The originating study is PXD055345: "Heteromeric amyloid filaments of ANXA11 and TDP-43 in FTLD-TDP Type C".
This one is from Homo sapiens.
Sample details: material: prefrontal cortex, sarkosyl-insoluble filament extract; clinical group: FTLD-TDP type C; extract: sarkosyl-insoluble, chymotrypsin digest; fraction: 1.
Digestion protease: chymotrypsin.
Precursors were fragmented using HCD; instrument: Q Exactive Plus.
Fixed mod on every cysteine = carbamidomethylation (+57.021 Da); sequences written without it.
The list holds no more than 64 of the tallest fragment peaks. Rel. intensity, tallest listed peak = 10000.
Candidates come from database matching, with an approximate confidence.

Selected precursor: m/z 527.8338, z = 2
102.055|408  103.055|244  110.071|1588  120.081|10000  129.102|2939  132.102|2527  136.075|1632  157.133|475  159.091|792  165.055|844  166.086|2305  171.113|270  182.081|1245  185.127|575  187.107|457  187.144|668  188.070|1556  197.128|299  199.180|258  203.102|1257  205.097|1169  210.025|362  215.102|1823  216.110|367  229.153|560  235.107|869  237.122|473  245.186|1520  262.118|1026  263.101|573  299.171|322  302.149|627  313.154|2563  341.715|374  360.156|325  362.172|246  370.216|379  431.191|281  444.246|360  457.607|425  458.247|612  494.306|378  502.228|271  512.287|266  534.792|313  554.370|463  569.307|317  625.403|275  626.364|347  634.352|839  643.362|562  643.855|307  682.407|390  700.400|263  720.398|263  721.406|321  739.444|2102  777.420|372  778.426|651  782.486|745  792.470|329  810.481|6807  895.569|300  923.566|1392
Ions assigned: 132.102 is y(1), 245.186 is y(2), 554.370 is b(6), 625.403 is b(7), 341.715 is b(8)²⁺, 739.444 is b(9), 810.481 is b(10), 923.566 is b(11), 792.470 is b(10)-H2O, 782.486 is a(10), 895.569 is a(11), 299.171 is internal LAGG
Potential peptides:
#1 KLGAALAGGALL [70%]
#2 KLQALANALL [30%]
More than one peptide fits the precursor and some of the fragments.
Precursor neutral mass: 1053.653 Da